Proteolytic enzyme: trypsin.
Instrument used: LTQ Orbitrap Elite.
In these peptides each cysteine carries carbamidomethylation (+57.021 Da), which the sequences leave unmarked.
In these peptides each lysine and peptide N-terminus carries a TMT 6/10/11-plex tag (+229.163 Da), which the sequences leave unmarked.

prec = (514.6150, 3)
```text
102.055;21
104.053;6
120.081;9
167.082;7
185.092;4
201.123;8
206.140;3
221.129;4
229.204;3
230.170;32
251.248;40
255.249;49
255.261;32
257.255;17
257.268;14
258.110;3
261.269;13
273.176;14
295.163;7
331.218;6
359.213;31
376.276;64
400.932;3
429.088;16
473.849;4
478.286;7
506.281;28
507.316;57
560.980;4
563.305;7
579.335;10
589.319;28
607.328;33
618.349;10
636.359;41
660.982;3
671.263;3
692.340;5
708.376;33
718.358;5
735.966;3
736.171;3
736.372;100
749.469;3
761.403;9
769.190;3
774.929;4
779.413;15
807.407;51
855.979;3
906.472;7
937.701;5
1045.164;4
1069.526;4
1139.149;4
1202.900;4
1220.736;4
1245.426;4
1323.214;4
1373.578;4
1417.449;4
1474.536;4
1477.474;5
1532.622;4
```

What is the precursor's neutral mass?
Computed: 1540.823 Da. Method: (m/z − 1.00728) × 3.

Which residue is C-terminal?
Lysine, i.e. K.

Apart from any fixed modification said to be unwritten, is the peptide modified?
No, none.

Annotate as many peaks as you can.
376.276: y1
507.316: y2
636.359: y3
359.213: b1
506.281: b2
607.328: b3
736.372: b4
807.407: b5
906.472: b6
618.349: y3-H2O
589.319: b3-H2O
718.358: b4-H2O
331.218: a1
478.286: a2
579.335: a3
708.376: a4
779.413: a5
102.055: imm(E)
104.053: imm(M)
120.081: imm(F)
230.170: intact tag

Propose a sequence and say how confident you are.
* EFTEAVEMK: near certain, 99%

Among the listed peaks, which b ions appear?
b1, b2, b3, b4, b5 and b6.

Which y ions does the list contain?
y1, y2 and y3.

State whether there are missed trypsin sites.
No.

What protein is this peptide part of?
Prohibitin (A0A3Q2CWN5), residues 182 to 190 (not unique: other genes encoding it, 1).